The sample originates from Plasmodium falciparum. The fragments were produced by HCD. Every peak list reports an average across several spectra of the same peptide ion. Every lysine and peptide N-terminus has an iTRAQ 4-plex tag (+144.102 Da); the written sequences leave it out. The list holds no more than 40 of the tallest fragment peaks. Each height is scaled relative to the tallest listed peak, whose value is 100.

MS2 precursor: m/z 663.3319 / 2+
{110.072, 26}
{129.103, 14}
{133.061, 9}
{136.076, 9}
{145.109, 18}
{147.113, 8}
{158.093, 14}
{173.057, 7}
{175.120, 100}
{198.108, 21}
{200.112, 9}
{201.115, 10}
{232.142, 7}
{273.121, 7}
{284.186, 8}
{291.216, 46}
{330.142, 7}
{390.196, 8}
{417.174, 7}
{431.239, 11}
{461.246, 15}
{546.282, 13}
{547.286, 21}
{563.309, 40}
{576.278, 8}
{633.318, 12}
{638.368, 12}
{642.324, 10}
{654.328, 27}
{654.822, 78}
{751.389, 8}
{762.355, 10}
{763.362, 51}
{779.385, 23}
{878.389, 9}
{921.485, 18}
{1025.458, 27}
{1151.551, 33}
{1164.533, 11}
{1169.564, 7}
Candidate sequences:
- RFDSELSGDR (99%)
Modified residues: only the fixed ones
Chemical formula: C52[13C]3H88N17[15N]O20
Calculated monoisotopic mass: 1324.6493 Da
Matched intensity: 68%
Stretches of unproven order: S4-E5, L6-D9
Peak identities: 175.120 is y_1; 547.286 is y_5; 763.362 is y_7; 878.389 is y_8; 1025.458 is y_9; 563.309 is b_3; 779.385 is b_5; 390.196 is b_5(2+); 1151.551 is b_9; 576.278 is b_9(2+); 158.093 is y_1-NH3; 273.121 is y_2-NH3; 330.142 is y_3-NH3; 417.174 is y_4-NH3; 546.282 is b_3-NH3; 633.318 is b_4-NH3; 762.355 is b_5-NH3; 751.389 is a_5; 654.328 is parent-H2O(2+); 654.822 is parent-NH3(2+); 173.057 is GD internal; 145.109 is whole tag